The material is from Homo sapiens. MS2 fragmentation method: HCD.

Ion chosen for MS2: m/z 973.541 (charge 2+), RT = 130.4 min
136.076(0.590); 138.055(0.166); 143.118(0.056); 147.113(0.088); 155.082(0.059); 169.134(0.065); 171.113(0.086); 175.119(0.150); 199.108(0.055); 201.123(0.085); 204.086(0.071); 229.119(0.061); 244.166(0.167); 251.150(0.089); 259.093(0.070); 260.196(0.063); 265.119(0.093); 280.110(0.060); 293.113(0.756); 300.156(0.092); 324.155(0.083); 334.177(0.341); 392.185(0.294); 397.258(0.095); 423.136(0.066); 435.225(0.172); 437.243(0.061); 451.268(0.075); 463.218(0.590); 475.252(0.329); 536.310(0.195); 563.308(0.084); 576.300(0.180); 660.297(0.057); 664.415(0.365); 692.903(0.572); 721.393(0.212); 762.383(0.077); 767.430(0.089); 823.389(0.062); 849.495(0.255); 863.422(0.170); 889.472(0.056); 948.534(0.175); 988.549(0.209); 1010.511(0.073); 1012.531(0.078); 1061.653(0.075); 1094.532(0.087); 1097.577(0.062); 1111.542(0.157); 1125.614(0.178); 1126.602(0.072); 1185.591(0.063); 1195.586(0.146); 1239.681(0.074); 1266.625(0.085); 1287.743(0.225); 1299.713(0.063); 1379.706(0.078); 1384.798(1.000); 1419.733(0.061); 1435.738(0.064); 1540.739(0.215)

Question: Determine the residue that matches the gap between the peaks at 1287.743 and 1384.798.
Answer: A gap of 97.055 fits proline (P), residue mass 97.053.

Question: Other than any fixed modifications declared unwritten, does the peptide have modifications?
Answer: None.

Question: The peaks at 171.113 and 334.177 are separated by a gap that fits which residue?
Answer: A difference of 163.064 is observed; it matches tyrosine (Y), residue mass 163.063.

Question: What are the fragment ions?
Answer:
  147.113 y1 +K
  260.196 y2 +L
  397.258 y3 +H
  664.415 y6 +PAV
  849.495 y8 +GQ
  1061.653 y10 +LV
  1287.743 y12 +PE
  1384.798 y13 +P
  692.903 y13²⁺
  171.113 b2 +AV
  334.177 b3 +Y
  463.218 b4 +E
  1097.577 b10
  1379.706 b13 +GQP
  143.118 a2
  435.225 a4
  201.123 int(EV-CO)
  229.119 int(EV)
  251.150 int(HL)
  265.119 int(YE-CO)
  293.113 int(YE)
  324.155 int(PPE)
  392.185 int(VYE)
  437.243 int(PPEL)
  536.310 int(PPELV)
  136.076 Y immonium

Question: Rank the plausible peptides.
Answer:
1) AVYEVPPELVGQPAVHLK	99%